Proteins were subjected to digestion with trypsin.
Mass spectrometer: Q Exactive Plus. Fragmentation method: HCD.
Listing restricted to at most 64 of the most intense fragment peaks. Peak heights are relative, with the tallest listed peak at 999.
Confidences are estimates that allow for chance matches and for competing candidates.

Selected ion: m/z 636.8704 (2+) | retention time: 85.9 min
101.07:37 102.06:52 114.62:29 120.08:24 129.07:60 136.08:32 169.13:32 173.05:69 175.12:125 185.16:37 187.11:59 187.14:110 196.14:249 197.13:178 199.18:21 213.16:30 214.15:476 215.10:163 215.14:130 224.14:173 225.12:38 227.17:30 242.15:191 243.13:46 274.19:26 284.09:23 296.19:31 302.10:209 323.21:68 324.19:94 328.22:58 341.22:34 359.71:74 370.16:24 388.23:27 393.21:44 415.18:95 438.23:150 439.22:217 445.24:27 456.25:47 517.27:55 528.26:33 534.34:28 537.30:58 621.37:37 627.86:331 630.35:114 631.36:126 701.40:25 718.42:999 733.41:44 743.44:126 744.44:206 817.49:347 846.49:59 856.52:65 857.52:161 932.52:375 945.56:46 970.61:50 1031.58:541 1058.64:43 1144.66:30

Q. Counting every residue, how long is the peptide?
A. 11 residues long.

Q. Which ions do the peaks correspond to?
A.
y_1 +R 175.12
y_2 +V 274.19
y_4 +FL 534.34
y_5 +S 621.37
y_6 +P 718.42
y_6++ 359.71
y_7 +V 817.49
y_8 +D 932.52
y_9 +V 1031.58
y_10 +I 1144.66
b_2 +QI 242.15
b_3 +V 341.22
b_4 +D 456.25
y_6-NH3 701.40
b_2-H2O 224.14
b_2-NH3 225.12
b_3-H2O 323.21
b_3-NH3 324.19
b_4-H2O 438.23
b_4-NH3 439.22
b_5-H2O 537.30
a_1 101.07
a_2 214.15
precursor-H2O++ 627.86
internal VP-CO 169.13
internal IV-CO 185.16
internal VD-CO 187.11
internal VP 197.13
internal IV 213.16
internal VD 215.10
internal PSFL 445.24
imm. F 120.08

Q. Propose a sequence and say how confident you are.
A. QIVDVPSFLVR
Conf.: confident
Probable second peptide in the scan: EGDLLRKFHR/2 at m/z 635.85, with b_3 302.10, b_4 415.18, b_5 528.26, y_5 743.44, y_6 856.52